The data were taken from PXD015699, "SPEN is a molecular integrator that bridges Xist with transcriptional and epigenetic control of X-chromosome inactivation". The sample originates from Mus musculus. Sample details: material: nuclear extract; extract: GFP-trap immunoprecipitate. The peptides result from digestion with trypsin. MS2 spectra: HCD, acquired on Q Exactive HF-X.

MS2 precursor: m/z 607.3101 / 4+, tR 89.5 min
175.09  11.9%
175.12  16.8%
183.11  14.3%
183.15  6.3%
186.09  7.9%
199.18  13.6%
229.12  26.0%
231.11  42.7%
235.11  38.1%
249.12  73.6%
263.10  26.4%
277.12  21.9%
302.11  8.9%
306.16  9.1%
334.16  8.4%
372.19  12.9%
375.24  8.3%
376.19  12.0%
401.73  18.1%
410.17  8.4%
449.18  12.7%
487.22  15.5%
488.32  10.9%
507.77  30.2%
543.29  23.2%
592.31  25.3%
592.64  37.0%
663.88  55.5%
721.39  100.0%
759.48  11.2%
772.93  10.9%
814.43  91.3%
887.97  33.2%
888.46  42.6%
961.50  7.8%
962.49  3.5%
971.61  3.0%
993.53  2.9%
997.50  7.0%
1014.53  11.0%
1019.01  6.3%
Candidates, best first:
1. EFLDFFWDIAKPDQETRLR | secure, 99%
Modified residues: none | Calculated mass: 2425.2066 Da | Mass error: +1.9 ppm | Matched intensity: 84% | Bond coverage: 10 of 18 | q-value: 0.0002 | Protein's organism: Mus musculus | Order not fixed by the main ion series: E1-F2, I9-K11, P12-D13, Q14-L18
Fragment ions: y1 at 175.12, internal-LD at 229.12, internal-DF-CO at 235.11, a2 at 249.12, internal-DF at 263.10, b2 at 277.12, internal-WD at 302.11, internal-FW-CO at 306.16, internal-FW at 334.16, b3-H2O at 372.19, internal-FLD at 376.19, y6²⁺ at 401.73, internal-DFF at 410.17, internal-FWD at 449.18, b4-H2O at 487.22, y8²⁺ at 507.77, y13³⁺ at 543.29, y14³⁺ at 592.31, y14³⁺ iso1 at 592.64, y11²⁺ at 663.88, y12²⁺ at 721.39, y13²⁺ at 814.43, y14²⁺ at 887.97, y14²⁺ iso1 at 888.46, y15²⁺ at 961.50, y8-NH3 at 997.50, y8 at 1014.53, y16²⁺ at 1019.01